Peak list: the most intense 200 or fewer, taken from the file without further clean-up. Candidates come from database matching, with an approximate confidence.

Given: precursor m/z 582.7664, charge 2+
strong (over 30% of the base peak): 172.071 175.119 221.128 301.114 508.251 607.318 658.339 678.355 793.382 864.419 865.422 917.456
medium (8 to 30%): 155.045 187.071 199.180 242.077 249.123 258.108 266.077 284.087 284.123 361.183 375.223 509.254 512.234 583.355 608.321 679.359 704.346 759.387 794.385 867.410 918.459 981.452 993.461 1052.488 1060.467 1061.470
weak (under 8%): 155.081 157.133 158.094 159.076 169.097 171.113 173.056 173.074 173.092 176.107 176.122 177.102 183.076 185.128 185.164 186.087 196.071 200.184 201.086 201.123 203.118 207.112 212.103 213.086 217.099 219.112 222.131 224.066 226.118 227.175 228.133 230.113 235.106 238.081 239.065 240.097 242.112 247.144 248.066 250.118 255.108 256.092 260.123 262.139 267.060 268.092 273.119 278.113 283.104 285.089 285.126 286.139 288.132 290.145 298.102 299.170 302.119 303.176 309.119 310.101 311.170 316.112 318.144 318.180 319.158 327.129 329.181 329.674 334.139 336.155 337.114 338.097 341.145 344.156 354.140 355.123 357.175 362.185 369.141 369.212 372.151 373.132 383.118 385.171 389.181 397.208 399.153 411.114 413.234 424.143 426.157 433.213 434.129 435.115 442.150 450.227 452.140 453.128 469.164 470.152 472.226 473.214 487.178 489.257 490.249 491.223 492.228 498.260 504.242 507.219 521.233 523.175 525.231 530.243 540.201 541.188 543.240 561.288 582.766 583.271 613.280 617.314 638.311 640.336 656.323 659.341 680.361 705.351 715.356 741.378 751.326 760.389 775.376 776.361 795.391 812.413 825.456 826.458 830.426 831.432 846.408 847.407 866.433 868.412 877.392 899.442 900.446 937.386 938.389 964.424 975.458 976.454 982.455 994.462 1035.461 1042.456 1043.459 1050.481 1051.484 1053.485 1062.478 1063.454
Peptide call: NGEADAVFADR (very strong, 99%)
Formula: C48H73N15O19
Calculated mass: 1163.5207 Da
Matched intensity: 51%
Bonds covered: 10 of 10
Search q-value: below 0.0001
Protein's organism: Ruegeria pomeroyi
Precursor neutral mass: 1163.518 Da
Order taken from the database: none
Annotation:
y(8) 864.419
y(4) 508.251
y(6) 678.355
y(7) 793.382
b(3) 301.114
y(1) 175.119
b(2) 172.071
y(5) 607.318
y(8) 13C 865.422
b(3)-NH3 284.087
y(7) 13C 794.385
y(6) 13C 679.359
y(3) 361.183
internal GE 187.071
y(9) 993.461
y(4) 13C 509.254
internal GEA 258.108
y(5) 13C 608.321
b(2)-NH3 155.045
y(10) 1050.481
b(4)-NH3 355.123
a(3) 273.119
internal GE-CO 159.076
b(3)-H2O 283.104
y(4)-NH3 491.223
y(9) 13C 994.462
y(2) 290.145
y(3)-NH3 344.156
b(5)-NH3 470.152
y(10) 13C 1051.484
y(1)-NH3 158.094
b(3) 13C 302.119
b(6)-NH3 541.188
parent 2+ 582.766
internal EAD-H2O 298.102
b(4)-H2O 354.140
internal DAV 286.139
y(9)-H2O 975.458
b(4) 372.151
y(8)-H2O 846.408
y(7) 13C2 795.391
internal EA 201.086
internal ADAV 357.175
internal FAD 334.139
parent 2+ 13C 583.271
y(7)-NH3 776.361
y(6) 13C2 680.361
internal GEAD 373.132
b(5)-H2O 469.164
y(7)-H2O 775.376
b(3)-NH3 13C 285.089
internal EA-H2O 183.076
y(3) 13C 362.185
internal EA-CO 173.092
b(6)-H2O 540.201
y(1) 13C 176.122
y(4)-NH3 13C 492.228
y(8)-H2O 13C 847.407
internal EAD 316.112
internal GEA-H2O 240.097
internal AV 171.113
y(9)-H2O 13C 976.454
b(2) 13C 173.074
b(5) 487.178
internal VF 247.144
internal AVF 318.180
internal FA 219.112
Likely co-fragmented peptide: TFSATPADIDK, 2+, precursor 583.29. Ions: b(2) 249.123, y(2) 262.139, b(3) 336.155, y(3) 375.223, y(4) 490.249, y(5) 561.288, y(6) 658.339, y(7) 759.387, y(8) 830.426, y(9) 917.456

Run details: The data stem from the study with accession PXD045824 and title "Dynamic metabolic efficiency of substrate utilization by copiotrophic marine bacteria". The study's record names Alteromonas macleodii and Ruegeria pomeroyi DSS-3. Experimental condition: strain: DSS-3; material: cells; medium: acetate. Digest: trypsin. Acquired on Orbitrap Fusion.